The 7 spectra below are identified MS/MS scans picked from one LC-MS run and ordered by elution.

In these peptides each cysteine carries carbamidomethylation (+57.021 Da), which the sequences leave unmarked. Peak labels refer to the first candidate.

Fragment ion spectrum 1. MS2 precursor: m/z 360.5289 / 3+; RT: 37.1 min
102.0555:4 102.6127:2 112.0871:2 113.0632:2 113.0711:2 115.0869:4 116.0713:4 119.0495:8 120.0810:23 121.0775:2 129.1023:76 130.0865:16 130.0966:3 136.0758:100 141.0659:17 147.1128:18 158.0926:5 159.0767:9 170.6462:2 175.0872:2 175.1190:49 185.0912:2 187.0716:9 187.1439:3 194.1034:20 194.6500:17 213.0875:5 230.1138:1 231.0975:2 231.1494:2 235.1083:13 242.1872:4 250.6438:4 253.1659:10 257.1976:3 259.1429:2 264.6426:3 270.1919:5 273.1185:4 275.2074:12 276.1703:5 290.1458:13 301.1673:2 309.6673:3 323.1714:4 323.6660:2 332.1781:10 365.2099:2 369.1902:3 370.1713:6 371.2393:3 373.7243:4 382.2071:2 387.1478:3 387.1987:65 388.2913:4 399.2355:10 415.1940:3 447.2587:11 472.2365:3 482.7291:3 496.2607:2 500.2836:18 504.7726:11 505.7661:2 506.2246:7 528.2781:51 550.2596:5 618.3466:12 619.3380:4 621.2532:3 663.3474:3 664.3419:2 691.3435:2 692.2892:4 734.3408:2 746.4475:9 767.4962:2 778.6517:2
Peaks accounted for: 120.0810 (immonium F), 129.1023 (y1-18), 130.0865 (y1-17), 147.1128 (y1), 159.0767 (a2), 187.0716 (b2), 194.6500 (y3^2), 257.1976 (y2-18), 275.2074 (y2), 301.1673 (y5-17^2), 365.2099 (y6-17^2), 373.7243 (y6^2), 388.2913 (y3), 447.2587 (y7^2), 496.2607 (y8-17^2), 504.7726 (y8^2), 506.2246 (int DFKD), 618.3466 (y5), 692.2892 (b6), 746.4475 (y6)
Best candidate: ADFKDDIKK
Estimated confidence: almost certain
Modifications: none
Formula: C48H78N12O16
Theoretical neutral mass: 1078.5659 Da
Protein: Serine aminopeptidase S33 domain-containing protein (LOC112296038, A9U2A2)

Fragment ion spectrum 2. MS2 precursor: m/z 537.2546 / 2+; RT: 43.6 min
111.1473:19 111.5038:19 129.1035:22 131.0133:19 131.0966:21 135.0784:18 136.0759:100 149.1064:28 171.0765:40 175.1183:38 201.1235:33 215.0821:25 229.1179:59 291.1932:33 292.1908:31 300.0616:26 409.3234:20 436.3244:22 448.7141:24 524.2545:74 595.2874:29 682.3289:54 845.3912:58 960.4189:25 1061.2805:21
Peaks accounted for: 136.0759 (immonium Y), 175.1183 (y1), 201.1235 (a2), 229.1179 (b2), 524.2545 (y4), 595.2874 (y5), 682.3289 (y6), 845.3912 (y7), 960.4189 (y8)
Best candidate: IDYSAPHDR
Estimated confidence: almost certain
Modifications: none
Formula: C46H68N14O16
Theoretical neutral mass: 1072.4938 Da
Protein: GST C-terminal domain-containing protein (LOC112291309, A0A7I4ASA6)

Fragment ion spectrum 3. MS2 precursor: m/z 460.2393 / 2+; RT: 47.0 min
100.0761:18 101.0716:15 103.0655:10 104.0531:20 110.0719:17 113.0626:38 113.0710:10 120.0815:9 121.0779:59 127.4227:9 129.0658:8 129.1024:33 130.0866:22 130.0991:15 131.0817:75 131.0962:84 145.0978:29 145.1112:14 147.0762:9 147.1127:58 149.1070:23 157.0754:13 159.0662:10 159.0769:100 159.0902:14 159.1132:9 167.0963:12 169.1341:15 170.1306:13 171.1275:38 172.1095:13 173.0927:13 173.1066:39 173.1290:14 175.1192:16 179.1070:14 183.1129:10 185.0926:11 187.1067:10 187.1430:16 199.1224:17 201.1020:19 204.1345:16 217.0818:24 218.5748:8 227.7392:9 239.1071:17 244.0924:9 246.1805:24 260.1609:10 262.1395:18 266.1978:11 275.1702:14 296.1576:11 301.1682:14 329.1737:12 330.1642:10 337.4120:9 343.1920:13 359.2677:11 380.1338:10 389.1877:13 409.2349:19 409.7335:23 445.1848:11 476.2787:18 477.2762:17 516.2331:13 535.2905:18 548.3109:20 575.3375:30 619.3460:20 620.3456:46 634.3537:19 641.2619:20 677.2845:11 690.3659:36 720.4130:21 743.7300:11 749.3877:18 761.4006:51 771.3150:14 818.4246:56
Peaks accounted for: 129.1024 (y1-18), 130.0866 (y1-17), 131.0817 (a2), 147.1127 (y1), 159.0769 (b2), 244.0924 (int GAD), 246.1805 (y2), 330.1642 (int SEL), 359.2677 (y3), 575.3375 (y5), 690.3659 (y6), 761.4006 (y7), 818.4246 (y8)
Best candidate: TGADSELVK
Estimated confidence: almost certain
Modifications: none
Formula: C38H66N10O16
Theoretical neutral mass: 918.4658 Da
Protein: Peptidase M16C associated domain-containing protein (LOC112282483, A0A2K1KI97)

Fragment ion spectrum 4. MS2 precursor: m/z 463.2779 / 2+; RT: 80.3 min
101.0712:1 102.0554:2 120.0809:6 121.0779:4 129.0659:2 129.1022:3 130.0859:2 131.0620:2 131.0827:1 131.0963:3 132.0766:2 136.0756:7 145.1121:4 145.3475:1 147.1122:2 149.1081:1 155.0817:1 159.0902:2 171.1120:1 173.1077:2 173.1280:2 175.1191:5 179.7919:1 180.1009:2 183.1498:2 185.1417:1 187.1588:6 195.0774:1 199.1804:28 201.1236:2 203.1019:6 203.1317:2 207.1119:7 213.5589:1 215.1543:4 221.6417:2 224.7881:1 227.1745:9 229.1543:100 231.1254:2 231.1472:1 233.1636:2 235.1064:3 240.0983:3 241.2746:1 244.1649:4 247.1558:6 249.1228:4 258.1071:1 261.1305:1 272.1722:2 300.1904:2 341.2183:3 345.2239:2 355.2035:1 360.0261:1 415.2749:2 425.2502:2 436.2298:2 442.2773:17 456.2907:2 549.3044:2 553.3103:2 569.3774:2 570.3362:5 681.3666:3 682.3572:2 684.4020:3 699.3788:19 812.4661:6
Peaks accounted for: 101.0712 (immonium Q), 102.0554 (immonium E), 175.1191 (y1), 199.1804 (a2), 221.6417 (y4^2), 227.1745 (b2), 345.2239 (y3), 425.2502 (y4-17), 442.2773 (y4), 553.3103 (y5-17), 570.3362 (y5), 681.3666 (y6-18), 682.3572 (y6-17), 699.3788 (y6), 812.4661 (y7)
Best candidate: LLEQPGIR
Estimated confidence: almost certain
Modifications: none
Formula: C41H72N12O12
Theoretical neutral mass: 924.5393 Da
Protein: Isocitrate lyase (LOC112279180, A0A7I4D678)

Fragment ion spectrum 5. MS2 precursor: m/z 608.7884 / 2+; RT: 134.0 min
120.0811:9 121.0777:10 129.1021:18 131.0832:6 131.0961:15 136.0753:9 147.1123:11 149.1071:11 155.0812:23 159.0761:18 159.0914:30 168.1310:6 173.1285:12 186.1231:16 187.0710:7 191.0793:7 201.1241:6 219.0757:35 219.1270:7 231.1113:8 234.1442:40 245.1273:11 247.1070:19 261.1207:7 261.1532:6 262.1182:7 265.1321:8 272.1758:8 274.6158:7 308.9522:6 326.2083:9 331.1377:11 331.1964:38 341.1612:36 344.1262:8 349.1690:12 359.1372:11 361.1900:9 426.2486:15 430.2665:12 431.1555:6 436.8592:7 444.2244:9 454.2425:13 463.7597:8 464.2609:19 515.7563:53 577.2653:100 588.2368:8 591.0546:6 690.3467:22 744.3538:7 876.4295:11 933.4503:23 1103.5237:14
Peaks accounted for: 129.1021 (y1-18), 147.1123 (y1), 159.0761 (a2), 159.0914 (immonium W), 187.0710 (b2), 234.1442 (y2), 341.1612 (int PGW), 344.1262 (int PMD), 349.1690 (y3), 431.1555 (int PMDS), 454.2425 (int PGWI), 515.7563 (y9^2), 577.2653 (y5), 690.3467 (y6), 876.4295 (y7), 933.4503 (y8)
Best candidate: DAPGWIPMDSK
Estimated confidence: almost certain
Modifications: none
Formula: C54H81N13O17S
Theoretical neutral mass: 1215.5594 Da
Protein: Lipoxygenase (LOC112292633, A9U1H4)

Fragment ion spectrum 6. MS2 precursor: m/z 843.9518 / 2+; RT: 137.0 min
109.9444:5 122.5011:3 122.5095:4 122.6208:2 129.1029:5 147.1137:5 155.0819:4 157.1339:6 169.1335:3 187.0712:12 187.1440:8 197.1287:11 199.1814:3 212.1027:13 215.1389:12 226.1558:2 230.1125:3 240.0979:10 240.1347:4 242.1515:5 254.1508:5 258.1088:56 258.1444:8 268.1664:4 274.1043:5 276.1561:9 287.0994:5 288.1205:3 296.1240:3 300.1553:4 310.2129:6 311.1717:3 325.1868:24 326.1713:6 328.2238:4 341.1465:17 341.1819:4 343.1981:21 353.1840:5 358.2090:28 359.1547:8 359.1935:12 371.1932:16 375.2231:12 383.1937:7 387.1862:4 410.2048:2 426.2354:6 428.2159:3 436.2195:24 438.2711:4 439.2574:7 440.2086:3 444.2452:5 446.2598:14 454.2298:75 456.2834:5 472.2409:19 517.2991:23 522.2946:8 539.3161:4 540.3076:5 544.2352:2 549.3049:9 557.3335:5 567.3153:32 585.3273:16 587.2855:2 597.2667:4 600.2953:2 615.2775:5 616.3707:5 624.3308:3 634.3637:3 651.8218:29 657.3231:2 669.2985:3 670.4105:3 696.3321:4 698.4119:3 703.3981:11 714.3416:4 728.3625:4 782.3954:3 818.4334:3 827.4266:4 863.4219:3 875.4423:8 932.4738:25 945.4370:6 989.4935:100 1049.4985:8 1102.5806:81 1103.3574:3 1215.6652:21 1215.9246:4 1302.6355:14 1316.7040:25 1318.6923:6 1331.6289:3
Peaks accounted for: 129.1029 (y1-18), 147.1137 (y1), 187.0712 (b2), 187.1440 (int IT-28), 197.1287 (int IT-18), 215.1389 (int IT), 230.1125 (a3), 240.0979 (b3-18), 242.1515 (int GAI), 258.1088 (b3), 258.1444 (y2-18), 276.1561 (y2), 287.0994 (int GGGD), 300.1553 (int AVE), 310.2129 (int ITI-18), 328.2238 (int ITI), 343.1981 (a4), 353.1840 (b4-18), 359.1547 (int GDSV), 371.1932 (b4), 375.2231 (y3), 444.2452 (a5), 446.2598 (y4), 454.2298 (b5-18), 472.2409 (b5), 517.2991 (y5), 557.3335 (a6), 567.3153 (b6-18), 585.3273 (b6), 616.3707 (y6), 670.4105 (a7), 698.4119 (b7), 703.3981 (y7), 818.4334 (y8), 875.4423 (y9), 932.4738 (y10), 989.4935 (y11), 1102.5806 (y12), 1215.6652 (y13), 1316.7040 (y14)
Best candidate: EGAITIIGGGDSVAAVEK
Estimated confidence: almost certain
Modifications: none
Formula: C72H123N19O27
Theoretical neutral mass: 1685.8836 Da

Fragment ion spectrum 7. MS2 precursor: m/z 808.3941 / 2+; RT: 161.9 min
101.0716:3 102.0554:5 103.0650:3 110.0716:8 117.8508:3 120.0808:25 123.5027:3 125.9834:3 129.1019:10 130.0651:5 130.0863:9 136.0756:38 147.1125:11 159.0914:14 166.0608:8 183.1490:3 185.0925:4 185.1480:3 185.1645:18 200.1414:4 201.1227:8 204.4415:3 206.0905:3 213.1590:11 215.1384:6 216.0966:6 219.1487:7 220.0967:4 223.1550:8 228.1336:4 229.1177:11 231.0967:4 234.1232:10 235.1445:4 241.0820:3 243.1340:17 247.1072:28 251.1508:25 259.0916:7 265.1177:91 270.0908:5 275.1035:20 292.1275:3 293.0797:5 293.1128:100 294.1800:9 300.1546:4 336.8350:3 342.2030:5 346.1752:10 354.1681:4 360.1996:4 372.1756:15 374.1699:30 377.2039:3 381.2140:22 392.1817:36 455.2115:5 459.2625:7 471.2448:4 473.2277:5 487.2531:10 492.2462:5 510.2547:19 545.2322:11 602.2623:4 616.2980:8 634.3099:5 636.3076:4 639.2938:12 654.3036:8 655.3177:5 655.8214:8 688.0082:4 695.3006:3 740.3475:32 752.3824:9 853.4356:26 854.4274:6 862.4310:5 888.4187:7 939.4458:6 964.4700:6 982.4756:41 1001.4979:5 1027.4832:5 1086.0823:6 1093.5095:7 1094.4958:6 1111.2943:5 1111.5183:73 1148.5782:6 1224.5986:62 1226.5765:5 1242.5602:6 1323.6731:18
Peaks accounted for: 102.0554 (a1), 120.0808 (immonium F), 129.1019 (y1-18), 130.0863 (y1-17), 136.0756 (immonium Y), 147.1125 (y1), 185.1645 (int VI-28), 213.1590 (int VI), 215.1384 (int LT), 231.0967 (int TE), 241.0820 (int EE-18), 243.1340 (int IE), 259.0916 (int EE), 265.1177 (a2), 275.1035 (b2-18), 293.1128 (b2), 294.1800 (y2), 342.2030 (int VIE), 354.1681 (int IEE-18), 372.1756 (int IEE), 374.1699 (b3-18), 381.2140 (y3), 392.1817 (b3), 471.2448 (int VIEE), 473.2277 (int EELT), 487.2531 (b4-18), 492.2462 (y4-18), 510.2547 (y4), 616.2980 (b5-18), 634.3099 (b5), 639.2938 (y5), 740.3475 (y6), 853.4356 (y7), 964.4700 (y8-18), 982.4756 (y8), 1093.5095 (y9-18), 1094.4958 (y9-17), 1111.5183 (y9), 1224.5986 (y10), 1323.6731 (y11)
Best candidate: EYVIEELTEESFK
Estimated confidence: almost certain
Modifications: none
Formula: C73H110N14O27
Theoretical neutral mass: 1614.7665 Da
Protein: aspartate-semialdehyde dehydrogenase (LOC112282327, A0A7I3ZHY3)

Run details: The sample comes from Physcomitrium patens. Conditions of this sample: material: protonema; treatment: low light; mixed genotypes: wild type background (plastid roGFP2 sensor line) and gr1 knockout. The proteins had been digested by trypsin. Spectra were recorded on Q Exactive using HCD fragmentation.